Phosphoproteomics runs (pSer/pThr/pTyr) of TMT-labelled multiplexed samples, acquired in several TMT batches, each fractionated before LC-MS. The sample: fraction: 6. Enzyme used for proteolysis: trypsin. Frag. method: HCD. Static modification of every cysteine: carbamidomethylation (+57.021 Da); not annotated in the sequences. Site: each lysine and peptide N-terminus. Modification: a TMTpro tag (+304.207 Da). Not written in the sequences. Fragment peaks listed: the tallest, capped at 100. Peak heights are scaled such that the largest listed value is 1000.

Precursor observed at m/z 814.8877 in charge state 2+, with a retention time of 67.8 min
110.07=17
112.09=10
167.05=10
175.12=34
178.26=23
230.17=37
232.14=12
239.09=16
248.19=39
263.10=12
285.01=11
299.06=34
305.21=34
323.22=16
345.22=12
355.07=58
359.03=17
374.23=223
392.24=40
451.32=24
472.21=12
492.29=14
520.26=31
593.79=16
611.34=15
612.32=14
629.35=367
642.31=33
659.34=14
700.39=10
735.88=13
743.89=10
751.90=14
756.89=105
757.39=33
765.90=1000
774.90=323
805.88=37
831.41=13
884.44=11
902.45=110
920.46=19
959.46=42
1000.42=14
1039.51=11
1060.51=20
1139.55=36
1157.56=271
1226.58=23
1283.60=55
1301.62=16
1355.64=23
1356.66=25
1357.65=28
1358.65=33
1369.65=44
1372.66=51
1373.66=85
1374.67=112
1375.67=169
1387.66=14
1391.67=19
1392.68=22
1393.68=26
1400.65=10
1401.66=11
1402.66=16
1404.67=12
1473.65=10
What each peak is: y1 +R at 175.12, y2 +G at 232.14, y3 +L at 345.22, y4 +F at 492.29, y5 +H at 629.35, y7 +SD at 831.41, y8 +A at 902.45, y9 +G at 959.46, y10 +T at 1060.51, y11 +P at 1157.56, b1 +S(ph) at 472.21, b7 at 1000.42, y5-NH3 at 612.32, y8-H2O at 884.44, y11-H2O at 1139.55, b5-H3PO4 at 700.39, b8-H3PO4 at 1039.51, b8-H3PO4++ at 520.26, b9-H3PO4++ at 593.79, precursor-H3PO4++ at 765.90, precursor-H2O++ at 805.88, imm(H) at 110.07, imm(R-NH3) at 112.09, whole tag at 305.21
Best hit: S(ph)PTGASDHFLGR, 99%
Mods: phosphorylation on S1 | Chemical formula: C61[13C]7H107N18[15N]2O24P | Calculated monoisotopic mass: 1627.7680 Da